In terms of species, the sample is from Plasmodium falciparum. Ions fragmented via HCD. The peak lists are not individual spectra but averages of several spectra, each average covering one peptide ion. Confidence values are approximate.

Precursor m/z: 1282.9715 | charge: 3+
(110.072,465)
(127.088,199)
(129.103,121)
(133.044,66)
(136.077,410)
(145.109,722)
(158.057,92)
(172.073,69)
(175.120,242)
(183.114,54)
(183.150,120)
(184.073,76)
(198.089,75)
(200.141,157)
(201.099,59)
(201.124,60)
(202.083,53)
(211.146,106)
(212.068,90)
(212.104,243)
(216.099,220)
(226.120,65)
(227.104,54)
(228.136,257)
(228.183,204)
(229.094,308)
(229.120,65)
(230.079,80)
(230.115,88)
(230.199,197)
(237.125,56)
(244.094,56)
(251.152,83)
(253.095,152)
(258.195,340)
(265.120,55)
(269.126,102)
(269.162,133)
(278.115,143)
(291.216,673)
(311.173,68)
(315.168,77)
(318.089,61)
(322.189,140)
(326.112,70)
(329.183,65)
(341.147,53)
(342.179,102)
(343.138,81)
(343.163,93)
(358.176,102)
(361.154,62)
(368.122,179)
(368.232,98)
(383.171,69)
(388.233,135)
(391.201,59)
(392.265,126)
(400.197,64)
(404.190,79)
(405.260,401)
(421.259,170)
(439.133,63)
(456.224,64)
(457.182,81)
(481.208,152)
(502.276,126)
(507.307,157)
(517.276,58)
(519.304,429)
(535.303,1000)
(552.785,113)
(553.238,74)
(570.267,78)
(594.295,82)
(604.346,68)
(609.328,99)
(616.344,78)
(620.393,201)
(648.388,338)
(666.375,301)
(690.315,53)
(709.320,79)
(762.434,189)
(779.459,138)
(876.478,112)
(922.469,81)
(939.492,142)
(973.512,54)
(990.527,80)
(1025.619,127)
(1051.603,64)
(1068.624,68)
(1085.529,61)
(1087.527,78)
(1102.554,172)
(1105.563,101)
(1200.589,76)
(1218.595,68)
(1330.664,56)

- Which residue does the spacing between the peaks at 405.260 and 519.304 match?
  Subtraction gives 114.044, which matches the residue mass of asparagine (N) (114.043).

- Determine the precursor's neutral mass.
  Computed: 3845.893 Da. Method: (m/z − 1.00728) × 3.

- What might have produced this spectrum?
  1. (itraq4)-IYNINNNNLINTYTNLHDDLIDYC(cam)LFNNK(itraq4) (prob. 99%)

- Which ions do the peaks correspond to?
  110.072 [immonium H]; 133.044 [immonium C(cam)]; 136.077 [immonium Y]; 145.109 [whole tag]; 198.089 [int NT-H2O]; 200.141 [int NI-CO]; 201.099 [int NN-CO]; 201.124 [int DL-CO]; 216.099 [int NT]; 228.136 [int NI]; 229.094 [int NN]; 229.120 [int DL]; 230.199 [a1]; 237.125 [int TY-CO]; 251.152 [int LH]; 253.095 [int HD]; 258.195 [b1]; 265.120 [int TY]; 278.115 [int YN]; 291.216 [y1]; 311.173 [int INT-H2O]; 329.183 [int INT]; 342.179 [int NIN]; 343.138 [int NNN]; 368.122 [int HDD]; 388.233 [y2-NH3]; 391.201 [int YNI]; 405.260 [y2]; 421.259 [b2]; 439.133 [int DYC(cam)]; 456.224 [int NINN]; 457.182 [int NNNN]; 481.208 [int LHDD]; 502.276 [y3-NH3]; 507.307 [a3]; 519.304 [y3]; 535.303 [b3]; 620.393 [a4]; 648.388 [b4]; 666.375 [y4]; 762.434 [b5]; 779.459 [y5]; 876.478 [b6]; 922.469 [y6-NH3]; 939.492 [y6]; 990.527 [b7]; 1085.529 [y7-NH3]; 1102.554 [y7]; 1330.664 [y9]

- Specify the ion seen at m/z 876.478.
  At m/z 876.478 the ion is b6, which denotes the first 6 residues (IYNINN), charge 1+.

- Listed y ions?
  y1, y2, y3, y4, y5, y6, y7 and y9.

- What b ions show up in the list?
  b1, b2, b3, b4, b5, b6 and b7.